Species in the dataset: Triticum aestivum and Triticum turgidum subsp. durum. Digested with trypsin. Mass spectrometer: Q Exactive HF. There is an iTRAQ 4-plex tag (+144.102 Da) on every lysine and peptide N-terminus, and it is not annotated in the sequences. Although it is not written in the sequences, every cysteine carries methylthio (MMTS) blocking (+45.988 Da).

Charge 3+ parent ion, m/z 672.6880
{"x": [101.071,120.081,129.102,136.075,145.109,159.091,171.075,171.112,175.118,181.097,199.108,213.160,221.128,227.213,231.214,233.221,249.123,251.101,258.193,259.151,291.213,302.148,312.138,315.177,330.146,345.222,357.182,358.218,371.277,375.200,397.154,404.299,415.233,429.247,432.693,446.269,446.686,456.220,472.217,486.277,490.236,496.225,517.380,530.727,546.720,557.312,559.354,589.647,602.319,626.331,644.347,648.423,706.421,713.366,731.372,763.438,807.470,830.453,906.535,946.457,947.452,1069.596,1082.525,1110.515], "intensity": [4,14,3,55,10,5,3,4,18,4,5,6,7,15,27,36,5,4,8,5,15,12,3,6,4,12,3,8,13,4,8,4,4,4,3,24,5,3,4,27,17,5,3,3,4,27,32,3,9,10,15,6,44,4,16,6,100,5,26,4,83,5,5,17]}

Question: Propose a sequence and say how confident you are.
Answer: NVQASSTDYVTFITGIR (0.99)

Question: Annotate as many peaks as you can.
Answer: 175.118 is y1, 345.222 is y3, 446.269 is y4, 559.354 is y5, 706.421 is y6, 807.470 is y7, 906.535 is y8, 1069.596 is y9, 259.151 is b1, 358.218 is b2, 486.277 is b3, 557.312 is b4, 644.347 is b5, 731.372 is b6, 947.452 is b8, 1110.515 is b9, 429.247 is y4-NH3, 626.331 is b5-H2O, 713.366 is b6-H2O, 1082.525 is a9, 171.112 is internal GI, 221.128 is internal TF-CO, 249.123 is internal TF, 101.071 is imm(Q), 120.081 is imm(F), 136.075 is imm(Y), 145.109 is whole tag

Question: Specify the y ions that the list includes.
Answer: y1, y3, y4, y5, y6, y7, y8 and y9.

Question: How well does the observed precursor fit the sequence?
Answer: The theoretical value, m/z 672.6888, yields a relative error of -1.2 ppm.

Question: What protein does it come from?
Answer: rRNA N-glycosylase (CFC21_068556, A0A9R1H9J9, Triticum aestivum), residues 19 to 35.